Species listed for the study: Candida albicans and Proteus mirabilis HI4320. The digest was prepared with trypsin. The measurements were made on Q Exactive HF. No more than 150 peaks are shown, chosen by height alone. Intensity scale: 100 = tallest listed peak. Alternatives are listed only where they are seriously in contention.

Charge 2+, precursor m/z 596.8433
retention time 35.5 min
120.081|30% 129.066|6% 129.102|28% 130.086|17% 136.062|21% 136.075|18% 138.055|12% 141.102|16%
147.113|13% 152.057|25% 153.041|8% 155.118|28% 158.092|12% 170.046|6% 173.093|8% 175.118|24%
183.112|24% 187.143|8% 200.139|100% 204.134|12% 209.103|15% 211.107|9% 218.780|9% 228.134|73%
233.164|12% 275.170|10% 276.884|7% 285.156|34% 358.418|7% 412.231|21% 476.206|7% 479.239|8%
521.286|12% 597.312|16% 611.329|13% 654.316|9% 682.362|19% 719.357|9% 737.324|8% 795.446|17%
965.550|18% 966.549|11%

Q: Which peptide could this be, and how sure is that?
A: NIGLLAAQHAGK
Match confidence: 99%

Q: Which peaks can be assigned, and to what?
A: 129.07 (int AG); 129.10 (y1-18); 130.09 (y1-17); 147.11 (y1); 200.14 (a2); 204.13 (y2); 209.10 (int HA); 211.11 (b2-17); 228.13 (b2); 275.17 (y3); 285.16 (b3); 412.23 (y4); 611.33 (y6); 682.36 (y7); 795.45 (y8); 965.55 (y10); 966.55 (y10 M+1)

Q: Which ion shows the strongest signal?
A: The ion observed at m/z 200.139 is a2. It represents the first 2 residues (NI), charge 1+, minus CO.

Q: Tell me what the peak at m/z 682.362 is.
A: m/z 682.362 is identified as y7, representing the last 7 residues (AAQHAGK), charge 1+.